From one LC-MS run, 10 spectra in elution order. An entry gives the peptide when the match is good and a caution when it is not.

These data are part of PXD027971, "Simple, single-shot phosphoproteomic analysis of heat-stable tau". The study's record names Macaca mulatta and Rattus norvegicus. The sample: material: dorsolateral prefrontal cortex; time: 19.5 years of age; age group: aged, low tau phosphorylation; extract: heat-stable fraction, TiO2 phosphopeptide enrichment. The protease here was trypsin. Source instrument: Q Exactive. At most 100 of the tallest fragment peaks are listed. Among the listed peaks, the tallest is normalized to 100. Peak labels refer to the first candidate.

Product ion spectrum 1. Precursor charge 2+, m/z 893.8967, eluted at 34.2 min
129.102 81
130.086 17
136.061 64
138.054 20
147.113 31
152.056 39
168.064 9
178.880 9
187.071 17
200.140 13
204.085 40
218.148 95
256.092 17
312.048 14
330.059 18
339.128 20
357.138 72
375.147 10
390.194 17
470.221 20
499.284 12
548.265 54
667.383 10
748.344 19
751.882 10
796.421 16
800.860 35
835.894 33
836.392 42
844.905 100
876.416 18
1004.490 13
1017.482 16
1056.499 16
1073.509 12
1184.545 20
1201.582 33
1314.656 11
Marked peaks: {"147.113": "y1", "218.148": "y2", "390.194": "y4", "548.265": "y6", "748.344": "y8", "1004.490": "y10", "800.860": "y15++", "836.392": "y16++", "187.071": "b2", "375.147": "b4", "129.102": "y1-H2O", "130.086": "y1-NH3", "200.140": "y2-H2O", "1073.509": "y11-H3PO4", "1201.582": "y12-H3PO4", "1314.656": "y13-H3PO4", "751.882": "y15-H3PO4++", "256.092": "b3-H2O", "357.138": "b4-H2O", "470.221": "b5-H2O", "844.905": "parent-H3PO4++"}
Suggested sequence: DASTLQS(ph)QKAEGTGDAK
Estimated confidence: very strong

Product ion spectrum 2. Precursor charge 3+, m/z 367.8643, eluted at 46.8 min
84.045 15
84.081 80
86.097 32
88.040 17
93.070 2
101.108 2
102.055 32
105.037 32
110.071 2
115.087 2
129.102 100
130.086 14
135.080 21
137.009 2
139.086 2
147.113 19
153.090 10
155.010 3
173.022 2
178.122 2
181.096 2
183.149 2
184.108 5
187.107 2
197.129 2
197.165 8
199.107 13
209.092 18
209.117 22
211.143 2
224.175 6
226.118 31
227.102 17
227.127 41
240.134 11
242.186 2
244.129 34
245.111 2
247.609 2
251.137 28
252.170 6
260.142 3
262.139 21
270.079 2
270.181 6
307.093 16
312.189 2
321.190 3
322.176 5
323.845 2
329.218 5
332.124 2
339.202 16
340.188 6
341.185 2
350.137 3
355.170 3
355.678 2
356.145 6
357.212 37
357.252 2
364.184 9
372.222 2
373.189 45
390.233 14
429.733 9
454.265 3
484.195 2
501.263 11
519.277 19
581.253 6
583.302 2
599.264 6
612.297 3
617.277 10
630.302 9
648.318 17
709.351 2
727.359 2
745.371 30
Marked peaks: {"147.113": "y1", "262.139": "y2", "390.233": "y3", "519.277": "y4", "260.142": "y4++", "648.318": "y5", "745.371": "y6", "373.189": "y6++", "429.733": "y7++", "244.129": "b2", "357.212": "b3", "454.265": "b4", "583.302": "b5", "129.102": "y1-H2O", "130.086": "y1-NH3", "245.111": "y2-NH3", "372.222": "y3-H2O", "187.107": "y3-NH3++", "501.263": "y4-H2O", "251.137": "y4-H2O++", "630.302": "y5-H2O", "727.359": "y6-H2O", "364.184": "y6-H2O++", "226.118": "b2-H2O", "227.102": "b2-NH3", "339.202": "b3-H2O", "340.188": "b3-NH3", "88.040": "a1", "329.218": "a3", "183.149": "internal-IP-CO", "211.143": "internal-IP", "242.186": "internal-KI", "356.145": "internal-PEE", "599.264": "internal-PEEKD", "84.045": "immonium E-H2O", "84.081": "immonium K-NH3", "86.097": "immonium L/I", "101.108": "immonium K", "102.055": "immonium E"}
Suggested sequence: DKIPEEKDK
Estimated confidence: very strong

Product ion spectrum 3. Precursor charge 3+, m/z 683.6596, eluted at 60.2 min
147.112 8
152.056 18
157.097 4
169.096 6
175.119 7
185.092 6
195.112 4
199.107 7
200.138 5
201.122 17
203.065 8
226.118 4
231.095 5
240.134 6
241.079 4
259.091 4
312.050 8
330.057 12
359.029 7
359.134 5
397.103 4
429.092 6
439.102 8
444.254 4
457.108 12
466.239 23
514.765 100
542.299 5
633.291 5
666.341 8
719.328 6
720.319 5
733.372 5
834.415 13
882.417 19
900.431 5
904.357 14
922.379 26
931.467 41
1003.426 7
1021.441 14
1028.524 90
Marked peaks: {"147.112": "y1", "733.372": "y6", "834.415": "y7", "931.467": "y8", "466.239": "y8++", "1028.524": "y9", "514.765": "y9++", "203.065": "b2", "922.379": "b9", "1021.441": "b10", "904.357": "b9-H2O", "1003.426": "b10-H2O", "195.112": "internal-PP", "199.107": "internal-PT", "231.095": "internal-ET", "666.341": "internal-PPTLQE"}
Suggested sequence: SDSDKSSSQVPPTLQETDK
Estimated confidence: strong

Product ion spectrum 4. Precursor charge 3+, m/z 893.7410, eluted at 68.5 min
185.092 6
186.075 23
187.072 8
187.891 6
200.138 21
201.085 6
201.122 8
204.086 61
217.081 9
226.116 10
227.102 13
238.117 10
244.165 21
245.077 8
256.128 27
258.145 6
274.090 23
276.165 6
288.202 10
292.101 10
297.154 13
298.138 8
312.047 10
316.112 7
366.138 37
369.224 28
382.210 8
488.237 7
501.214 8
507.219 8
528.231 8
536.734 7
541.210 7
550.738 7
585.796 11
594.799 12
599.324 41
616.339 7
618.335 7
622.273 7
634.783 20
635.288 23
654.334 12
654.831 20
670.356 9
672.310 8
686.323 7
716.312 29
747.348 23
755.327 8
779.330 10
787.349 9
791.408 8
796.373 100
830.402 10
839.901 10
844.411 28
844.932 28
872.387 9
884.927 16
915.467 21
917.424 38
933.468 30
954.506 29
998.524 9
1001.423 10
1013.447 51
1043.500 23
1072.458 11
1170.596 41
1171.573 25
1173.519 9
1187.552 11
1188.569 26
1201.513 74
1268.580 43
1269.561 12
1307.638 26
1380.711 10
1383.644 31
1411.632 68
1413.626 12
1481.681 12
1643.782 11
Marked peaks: {"244.165": "y2", "716.312": "y6", "787.349": "y7", "1013.447": "y9", "507.219": "y9++", "550.738": "y10++", "1268.580": "y12", "634.783": "y12++", "839.901": "y16++", "686.323": "b6", "872.387": "b8", "1001.423": "b9", "501.214": "b9++", "1072.458": "b10", "536.734": "b10++", "1201.513": "b11", "1411.632": "b13", "618.335": "y6-H3PO4", "915.467": "y9-H3PO4", "1170.596": "y12-H3PO4", "585.796": "y12-H3PO4++", "1380.711": "y14-H3PO4", "528.231": "b10-NH3++", "1173.519": "a11", "1383.644": "a13", "238.117": "internal-PAS-H2O", "256.128": "internal-PAS", "298.138": "internal-AEP", "316.112": "internal-GEE", "635.288": "y12++ isotope"}
Suggested sequence: ARQDSQGEEAEPLPASPEAPAHS(ph)PK
Estimated confidence: strong

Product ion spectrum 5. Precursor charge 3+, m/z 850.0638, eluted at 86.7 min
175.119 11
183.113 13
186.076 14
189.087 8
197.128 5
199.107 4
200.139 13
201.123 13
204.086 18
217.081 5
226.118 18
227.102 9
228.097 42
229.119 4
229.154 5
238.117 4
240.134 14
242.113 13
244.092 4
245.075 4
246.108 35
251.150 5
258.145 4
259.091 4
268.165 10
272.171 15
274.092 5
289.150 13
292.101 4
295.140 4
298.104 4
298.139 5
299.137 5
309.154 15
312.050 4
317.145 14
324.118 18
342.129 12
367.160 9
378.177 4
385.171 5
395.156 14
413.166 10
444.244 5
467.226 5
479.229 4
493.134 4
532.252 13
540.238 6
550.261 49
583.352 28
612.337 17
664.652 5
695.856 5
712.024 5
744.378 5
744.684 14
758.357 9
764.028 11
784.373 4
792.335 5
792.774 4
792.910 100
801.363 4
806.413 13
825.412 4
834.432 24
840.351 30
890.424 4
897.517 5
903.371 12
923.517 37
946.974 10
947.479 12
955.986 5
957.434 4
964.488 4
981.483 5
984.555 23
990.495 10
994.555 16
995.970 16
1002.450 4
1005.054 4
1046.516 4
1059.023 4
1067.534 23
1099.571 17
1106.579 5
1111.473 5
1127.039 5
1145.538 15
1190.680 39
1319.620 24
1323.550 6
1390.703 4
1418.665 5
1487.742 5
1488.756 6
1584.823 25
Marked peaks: {"175.119": "y1", "272.171": "y2", "583.352": "y5", "897.517": "y9", "984.555": "y10", "1099.571": "y11", "1390.703": "y14", "695.856": "y14++", "1487.742": "y15", "744.378": "y15++", "1584.823": "y16", "792.910": "y16++", "995.970": "y19++", "189.087": "b2", "246.108": "b3", "317.145": "b4", "834.432": "y17-H3PO4++", "946.974": "y19-H3PO4++", "990.495": "y20-H3PO4++", "1067.534": "y22-H3PO4++", "228.097": "b3-H2O", "299.137": "b4-H2O", "540.238": "b7-H2O", "289.150": "a4", "226.118": "internal-GAP", "240.134": "internal-GSL-H2O", "242.113": "internal-PGS", "258.145": "internal-GSL", "467.226": "internal-PGSPQ", "947.479": "y19-H3PO4++ isotope", "1488.756": "y15 isotope"}
Suggested sequence: TSGAPGSPQT(ph)PPGPHDSGGSLPLTPR
Estimated confidence: strong
Competing matches: TSGAPGS(ph)PQTPPGPHDSGGSLPLTPR (very weak)

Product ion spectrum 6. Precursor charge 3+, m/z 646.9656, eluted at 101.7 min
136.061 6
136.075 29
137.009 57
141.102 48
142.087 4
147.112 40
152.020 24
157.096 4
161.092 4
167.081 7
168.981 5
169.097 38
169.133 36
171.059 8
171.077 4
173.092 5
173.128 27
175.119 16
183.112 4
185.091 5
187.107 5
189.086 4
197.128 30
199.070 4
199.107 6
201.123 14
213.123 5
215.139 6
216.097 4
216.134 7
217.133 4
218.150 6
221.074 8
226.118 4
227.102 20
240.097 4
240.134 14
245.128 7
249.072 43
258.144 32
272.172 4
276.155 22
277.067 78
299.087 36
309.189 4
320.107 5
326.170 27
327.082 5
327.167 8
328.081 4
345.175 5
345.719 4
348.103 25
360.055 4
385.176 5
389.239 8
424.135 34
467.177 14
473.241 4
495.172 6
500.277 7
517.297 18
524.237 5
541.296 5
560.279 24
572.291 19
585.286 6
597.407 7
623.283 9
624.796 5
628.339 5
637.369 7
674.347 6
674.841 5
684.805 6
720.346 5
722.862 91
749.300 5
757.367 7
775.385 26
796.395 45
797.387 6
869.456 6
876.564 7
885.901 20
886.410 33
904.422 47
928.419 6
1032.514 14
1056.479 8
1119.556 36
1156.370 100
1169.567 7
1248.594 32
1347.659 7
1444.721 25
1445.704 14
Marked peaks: {"175.119": "y1", "1347.659": "y11", "674.347": "y11++", "904.422": "y16++", "1032.514": "b10", "1119.556": "b11", "560.279": "b11++", "136.075": "immonium Y"}
Suggested sequence: MAATC(cam)GLKKASSDSIY(ph)R
Estimated confidence: moderate

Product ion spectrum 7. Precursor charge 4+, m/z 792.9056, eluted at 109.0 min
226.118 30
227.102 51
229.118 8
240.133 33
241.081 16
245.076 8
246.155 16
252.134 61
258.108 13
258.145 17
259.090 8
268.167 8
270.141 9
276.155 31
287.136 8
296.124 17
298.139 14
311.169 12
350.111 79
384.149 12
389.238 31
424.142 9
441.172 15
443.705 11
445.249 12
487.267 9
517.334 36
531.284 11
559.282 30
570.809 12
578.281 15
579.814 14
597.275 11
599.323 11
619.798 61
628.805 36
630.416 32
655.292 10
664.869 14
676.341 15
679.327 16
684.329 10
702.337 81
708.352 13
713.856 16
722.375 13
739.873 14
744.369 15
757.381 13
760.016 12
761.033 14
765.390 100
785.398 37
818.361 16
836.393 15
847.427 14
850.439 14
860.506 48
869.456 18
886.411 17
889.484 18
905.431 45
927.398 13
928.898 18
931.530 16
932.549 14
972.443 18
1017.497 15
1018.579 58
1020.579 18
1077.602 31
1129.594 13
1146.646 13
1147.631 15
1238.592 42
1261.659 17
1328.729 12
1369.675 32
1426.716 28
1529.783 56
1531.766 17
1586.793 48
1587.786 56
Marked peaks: {"276.155": "y2", "389.238": "y3", "517.334": "y4", "630.416": "y5", "860.506": "y7", "931.530": "y8", "1018.579": "y9", "1146.646": "y10", "1261.659": "y11", "1529.783": "y14", "765.390": "y14++", "1586.793": "y15", "850.439": "y16++", "869.456": "y25+++", "311.169": "b3", "258.145": "y2-H2O", "1129.594": "y10-NH3", "708.352": "y13-NH3++", "785.398": "y15-NH3++", "487.267": "b10-H3PO4++", "268.167": "internal-VPA", "287.136": "internal-QSA", "350.111": "internal-PAT(ph)", "384.149": "internal-PGND", "1587.786": "y15 isotope"}
Suggested sequence: NVPAT(ph)PPRTGSPLTIGPGNDQSATEIKIEK
Estimated confidence: weak
Competing matches: NVPATPPRTGS(ph)PLTIGPGNDQSATEIKIEK (weak); NVPATPPRT(ph)GSPLTIGPGNDQSATEIKIEK (very weak)

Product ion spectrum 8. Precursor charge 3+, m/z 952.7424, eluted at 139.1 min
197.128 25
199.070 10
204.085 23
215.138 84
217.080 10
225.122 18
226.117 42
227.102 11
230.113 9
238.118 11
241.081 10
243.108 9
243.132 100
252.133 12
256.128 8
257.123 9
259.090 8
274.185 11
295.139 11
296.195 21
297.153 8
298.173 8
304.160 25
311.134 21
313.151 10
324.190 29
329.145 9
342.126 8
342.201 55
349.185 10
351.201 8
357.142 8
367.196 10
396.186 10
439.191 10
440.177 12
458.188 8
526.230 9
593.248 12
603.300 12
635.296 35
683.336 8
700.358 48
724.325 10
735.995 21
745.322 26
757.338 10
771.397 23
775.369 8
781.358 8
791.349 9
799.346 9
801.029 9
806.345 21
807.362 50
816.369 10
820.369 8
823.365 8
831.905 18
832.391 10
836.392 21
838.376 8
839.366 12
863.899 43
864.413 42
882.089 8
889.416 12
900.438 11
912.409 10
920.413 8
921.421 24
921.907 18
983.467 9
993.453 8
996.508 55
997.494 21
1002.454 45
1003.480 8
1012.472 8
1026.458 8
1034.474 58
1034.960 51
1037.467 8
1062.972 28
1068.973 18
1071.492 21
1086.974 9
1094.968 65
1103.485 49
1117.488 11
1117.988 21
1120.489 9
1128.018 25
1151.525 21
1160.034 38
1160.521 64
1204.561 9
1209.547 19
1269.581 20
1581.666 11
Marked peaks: {"304.160": "y2", "1269.581": "y9", "635.296": "y9++", "807.362": "y12++", "863.899": "y13++", "921.421": "y14++", "1034.474": "y16++", "243.132": "b2", "342.201": "b3", "603.300": "y9-CH4SO++", "831.905": "y13-CH4SO++", "889.416": "y14-CH4SO++", "912.409": "y14-H2O++", "1068.973": "y17-H3PO4++", "225.122": "b2-H2O", "324.190": "b3-H2O", "215.138": "a2", "342.126": "internal-PED"}
Suggested sequence: ELVLS(ph)S(ph)PEDLTQDFEEM(ox)KREER
Estimated confidence: strong

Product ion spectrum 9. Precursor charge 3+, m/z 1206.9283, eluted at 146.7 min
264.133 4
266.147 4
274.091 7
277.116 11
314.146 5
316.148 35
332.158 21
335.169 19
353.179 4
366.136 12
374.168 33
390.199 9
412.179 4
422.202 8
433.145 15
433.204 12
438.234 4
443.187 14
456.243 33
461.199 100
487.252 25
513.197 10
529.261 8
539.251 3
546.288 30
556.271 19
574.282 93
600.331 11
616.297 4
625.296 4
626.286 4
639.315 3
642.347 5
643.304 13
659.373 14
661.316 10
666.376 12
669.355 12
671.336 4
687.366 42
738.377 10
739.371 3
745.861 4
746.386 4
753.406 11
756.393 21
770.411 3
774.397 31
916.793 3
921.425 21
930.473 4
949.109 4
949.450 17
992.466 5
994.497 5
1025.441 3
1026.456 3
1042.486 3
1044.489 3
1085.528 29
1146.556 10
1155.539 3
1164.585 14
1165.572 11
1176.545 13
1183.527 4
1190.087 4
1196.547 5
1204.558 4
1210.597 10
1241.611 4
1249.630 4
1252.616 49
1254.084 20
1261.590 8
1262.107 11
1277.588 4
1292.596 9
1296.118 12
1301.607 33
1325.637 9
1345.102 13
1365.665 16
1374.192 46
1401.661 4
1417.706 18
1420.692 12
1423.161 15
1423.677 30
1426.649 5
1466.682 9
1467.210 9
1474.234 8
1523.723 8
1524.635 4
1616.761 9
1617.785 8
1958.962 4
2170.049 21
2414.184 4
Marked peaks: {"456.243": "y4", "666.376": "y6", "753.406": "y7", "1164.585": "y11", "930.473": "y18++", "1423.161": "y27++", "1466.682": "y28++", "332.158": "b3", "461.199": "b4", "574.282": "b5", "687.366": "b6", "774.397": "b7", "438.234": "y4-H2O", "1241.611": "y24-H3PO4++", "1374.192": "y27-H3PO4++", "1417.706": "y28-H3PO4++", "1474.234": "y29-H3PO4++", "314.146": "b3-H2O", "443.187": "b4-H2O", "556.271": "b5-H2O", "669.355": "b6-H2O", "756.393": "b7-H2O", "1296.118": "b25-H2O++", "433.204": "a4", "546.288": "a5", "659.373": "a6", "266.147": "internal-PPA", "277.116": "internal-FE", "353.179": "internal-SPPA", "374.168": "internal-PFE", "390.199": "internal-FEI", "412.179": "internal-PGQE", "433.145": "internal-PPAS(ph)", "487.252": "internal-PFEI", "600.331": "internal-PFEII"}
Suggested sequence: SPFEIISPPAS(ph)PPEMVGQRVPSAPGQESPIPDPK
Estimated confidence: moderate
Competing matches: SPFEIISPPASPPEMVGQRVPS(ph)APGQESPIPDPK (very weak)

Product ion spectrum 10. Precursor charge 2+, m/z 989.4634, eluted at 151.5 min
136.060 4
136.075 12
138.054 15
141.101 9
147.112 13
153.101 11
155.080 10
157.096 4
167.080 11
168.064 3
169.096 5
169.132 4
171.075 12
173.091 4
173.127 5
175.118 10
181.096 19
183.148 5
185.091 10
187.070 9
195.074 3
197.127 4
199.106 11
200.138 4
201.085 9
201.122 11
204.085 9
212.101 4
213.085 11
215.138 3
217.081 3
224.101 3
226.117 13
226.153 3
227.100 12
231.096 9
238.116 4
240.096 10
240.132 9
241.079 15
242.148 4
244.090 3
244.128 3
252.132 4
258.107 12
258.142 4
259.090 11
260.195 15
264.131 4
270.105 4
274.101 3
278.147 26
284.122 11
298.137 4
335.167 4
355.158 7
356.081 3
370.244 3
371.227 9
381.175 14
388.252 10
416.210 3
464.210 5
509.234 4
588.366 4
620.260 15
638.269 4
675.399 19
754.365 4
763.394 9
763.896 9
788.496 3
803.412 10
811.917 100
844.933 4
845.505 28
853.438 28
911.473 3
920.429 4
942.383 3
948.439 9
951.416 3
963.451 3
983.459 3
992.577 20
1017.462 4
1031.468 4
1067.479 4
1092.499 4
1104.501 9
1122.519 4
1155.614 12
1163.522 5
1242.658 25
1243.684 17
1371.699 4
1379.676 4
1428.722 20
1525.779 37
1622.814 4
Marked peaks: {"147.112": "y1", "260.195": "y2", "388.252": "y3", "588.366": "y5", "675.399": "y6", "845.505": "y8", "992.577": "y9", "1155.614": "y10", "1242.658": "y11", "1371.699": "y12", "1428.722": "y13", "1525.779": "y14", "763.394": "y14++", "1622.814": "y15", "811.917": "y15++", "356.081": "b3", "370.244": "y3-H2O", "371.227": "y3-NH3", "803.412": "y15-NH3++", "853.438": "y16-H3PO4++", "258.107": "b3-H3PO4", "355.158": "b4-H3PO4", "509.234": "b6-H3PO4", "638.269": "b7-H3PO4", "155.080": "internal-PG", "173.127": "internal-LS-CO", "187.070": "internal-GE", "201.122": "internal-LS", "217.081": "internal-ES", "240.132": "internal-GLS-H2O", "242.148": "internal-LQ", "252.132": "internal-PPG", "258.142": "internal-GLS", "274.101": "internal-GES", "284.122": "internal-PGE", "381.175": "internal-PPGE", "416.210": "internal-SSLQ", "136.075": "immonium Y", "763.896": "y14++ isotope"}
Suggested sequence: SST(ph)PPGESYFGLSSLQLK
Estimated confidence: moderate
Competing matches: S(ph)STPPGESYFGLSSLQLK (very weak); SS(ph)TPPGESYFGLSSLQLK (very weak)